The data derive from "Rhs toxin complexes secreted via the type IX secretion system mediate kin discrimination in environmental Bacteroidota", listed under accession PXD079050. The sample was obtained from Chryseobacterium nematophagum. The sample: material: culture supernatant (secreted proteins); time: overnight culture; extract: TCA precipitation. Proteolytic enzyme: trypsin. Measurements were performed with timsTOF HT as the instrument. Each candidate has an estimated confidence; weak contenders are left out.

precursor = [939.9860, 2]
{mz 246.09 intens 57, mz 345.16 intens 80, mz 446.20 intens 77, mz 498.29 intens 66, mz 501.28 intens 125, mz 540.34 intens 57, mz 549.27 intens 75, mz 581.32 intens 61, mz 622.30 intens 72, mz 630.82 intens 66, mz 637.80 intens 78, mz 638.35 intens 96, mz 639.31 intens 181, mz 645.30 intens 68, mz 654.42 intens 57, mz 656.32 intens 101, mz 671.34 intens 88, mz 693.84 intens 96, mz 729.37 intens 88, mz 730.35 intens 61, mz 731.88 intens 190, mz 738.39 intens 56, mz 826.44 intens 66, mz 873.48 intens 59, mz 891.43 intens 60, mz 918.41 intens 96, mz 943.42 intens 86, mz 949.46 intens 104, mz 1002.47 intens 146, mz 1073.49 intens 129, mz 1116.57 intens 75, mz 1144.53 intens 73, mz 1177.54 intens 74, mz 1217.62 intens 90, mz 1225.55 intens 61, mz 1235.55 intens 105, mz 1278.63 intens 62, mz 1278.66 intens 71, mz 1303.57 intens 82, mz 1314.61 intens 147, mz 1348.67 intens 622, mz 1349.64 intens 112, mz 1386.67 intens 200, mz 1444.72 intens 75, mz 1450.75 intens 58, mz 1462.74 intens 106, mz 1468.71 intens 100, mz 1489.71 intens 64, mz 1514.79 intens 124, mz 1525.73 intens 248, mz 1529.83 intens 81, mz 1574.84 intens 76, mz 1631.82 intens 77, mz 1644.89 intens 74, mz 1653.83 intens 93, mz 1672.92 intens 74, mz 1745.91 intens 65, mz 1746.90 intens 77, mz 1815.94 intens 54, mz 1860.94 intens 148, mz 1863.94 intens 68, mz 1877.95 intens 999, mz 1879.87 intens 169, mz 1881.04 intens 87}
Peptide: TYAAMRPSATLN(+0.98)AIIDGI, probability 0.35
Labelled peaks: 949.46 is b9 | 1278.63 is b12 | 1349.64 is b13 | 1462.74 is b14 | 731.88 is b14++ | 630.82 is b12-H2O++ | 1444.72 is b14-H2O